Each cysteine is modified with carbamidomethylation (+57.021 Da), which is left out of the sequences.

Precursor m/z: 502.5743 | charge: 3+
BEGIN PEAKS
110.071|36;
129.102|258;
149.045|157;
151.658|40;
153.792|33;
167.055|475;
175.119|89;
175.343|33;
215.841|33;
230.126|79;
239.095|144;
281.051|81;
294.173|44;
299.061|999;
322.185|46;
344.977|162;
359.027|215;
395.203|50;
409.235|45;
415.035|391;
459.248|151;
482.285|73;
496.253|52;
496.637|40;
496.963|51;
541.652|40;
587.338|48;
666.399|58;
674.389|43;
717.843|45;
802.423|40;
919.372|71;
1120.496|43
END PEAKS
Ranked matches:
- ATDRGSESDKHFR (very strong, 99%)
Modifications: none; Precursor mass error: -0.5 ppm; Share of listed intensity explained: 16%; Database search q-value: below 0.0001; Source protein: Dynamin-like GTPase OPA1, mitochondrial (OPA1, O60313); Organism: Homo sapiens; Order not shown by the fragments: T2-E7, S8-D9
Peak annotations:
459.248 y3
175.119 y1
230.126 y3++
919.372 b9
395.203 y6++
587.338 y4
322.185 y2
717.843 y12++
294.173 y4++
110.071 H immonium

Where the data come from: Species in the dataset: Homo sapiens and Mus musculus. The enzyme used for digestion was trypsin. The spectra were recorded on Q Exactive.